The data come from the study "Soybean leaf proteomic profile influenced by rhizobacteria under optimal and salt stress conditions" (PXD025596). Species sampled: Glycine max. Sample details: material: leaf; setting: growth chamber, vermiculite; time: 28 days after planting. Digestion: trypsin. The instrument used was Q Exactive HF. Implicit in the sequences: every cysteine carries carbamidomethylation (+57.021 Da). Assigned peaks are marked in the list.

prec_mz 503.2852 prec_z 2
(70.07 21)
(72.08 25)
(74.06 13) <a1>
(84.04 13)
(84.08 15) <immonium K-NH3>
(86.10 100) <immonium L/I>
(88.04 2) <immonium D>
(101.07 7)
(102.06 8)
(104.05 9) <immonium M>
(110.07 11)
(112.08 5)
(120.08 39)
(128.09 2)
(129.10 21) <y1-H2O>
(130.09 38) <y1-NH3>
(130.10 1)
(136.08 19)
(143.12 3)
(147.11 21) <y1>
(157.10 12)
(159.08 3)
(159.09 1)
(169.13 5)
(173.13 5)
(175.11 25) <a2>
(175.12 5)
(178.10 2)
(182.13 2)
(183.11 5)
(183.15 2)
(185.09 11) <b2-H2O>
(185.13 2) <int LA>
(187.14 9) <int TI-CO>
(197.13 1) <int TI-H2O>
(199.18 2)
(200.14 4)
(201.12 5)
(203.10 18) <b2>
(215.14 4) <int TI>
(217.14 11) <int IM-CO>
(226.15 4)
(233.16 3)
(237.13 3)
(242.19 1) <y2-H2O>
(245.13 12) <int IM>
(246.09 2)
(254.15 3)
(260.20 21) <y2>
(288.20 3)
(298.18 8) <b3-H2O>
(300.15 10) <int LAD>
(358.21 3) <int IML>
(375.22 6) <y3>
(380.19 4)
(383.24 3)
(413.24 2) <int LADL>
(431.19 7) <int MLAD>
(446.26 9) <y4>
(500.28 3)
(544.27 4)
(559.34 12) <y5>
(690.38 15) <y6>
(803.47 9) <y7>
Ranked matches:
1. TTIMLADLK (confidence 99%)
Modifications: none
Error: -1.8 ppm
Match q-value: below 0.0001
Observed mass: 1004.556 Da
Order taken from the database: none